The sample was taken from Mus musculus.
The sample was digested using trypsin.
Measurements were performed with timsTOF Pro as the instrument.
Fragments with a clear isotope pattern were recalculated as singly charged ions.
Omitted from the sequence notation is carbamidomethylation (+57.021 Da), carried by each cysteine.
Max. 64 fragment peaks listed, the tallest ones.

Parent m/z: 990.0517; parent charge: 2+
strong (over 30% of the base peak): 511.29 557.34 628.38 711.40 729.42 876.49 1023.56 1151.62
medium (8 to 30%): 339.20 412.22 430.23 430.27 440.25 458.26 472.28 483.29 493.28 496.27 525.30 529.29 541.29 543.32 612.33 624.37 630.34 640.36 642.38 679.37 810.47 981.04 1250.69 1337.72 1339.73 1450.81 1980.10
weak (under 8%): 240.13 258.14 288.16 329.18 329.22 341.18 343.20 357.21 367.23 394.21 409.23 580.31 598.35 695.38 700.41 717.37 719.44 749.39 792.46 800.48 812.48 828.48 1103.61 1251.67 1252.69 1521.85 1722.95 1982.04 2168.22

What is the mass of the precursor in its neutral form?
A neutral mass of 1978.089 Da follows from (m/z − 1.00728) × 2.

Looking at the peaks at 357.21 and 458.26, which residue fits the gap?
The gap equals 101.05 and corresponds to threonine (T), which has a residue mass of 101.05.

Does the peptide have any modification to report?
Modifications to report: none.

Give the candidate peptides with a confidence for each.
AVSVTALSVQFFTAPTLAR (secure, 99%)

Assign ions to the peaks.
* 729.42 = b8
* 557.34 = y5
* 876.49 = y8
* 1151.62 = y10
* 628.38 = y6
* 711.40 = b8-H2O
* 1023.56 = y9
* 511.29 = b6-H2O
* 529.29 = b6
* 642.38 = b7
* 1337.72 = y12
* 624.37 = b7-H2O
* 1250.69 = b12
* 458.26 = b5
* 339.20 = b4-H2O
* 810.47 = b9-H2O
* 440.25 = b5-H2O
* 1450.81 = y13
* 981.04 = precursor-H2O++
* 430.27 = a5
* 240.13 = b3-H2O
* 800.48 = a9
* 258.14 = b3
* 1521.85 = y14
* 329.22 = a4
* 1103.61 = b11
* 357.21 = b4
* 288.16 = SVT internal
* 828.48 = b9

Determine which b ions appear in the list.
b3, b4, b5, b6, b7, b8, b9, b11 and b12.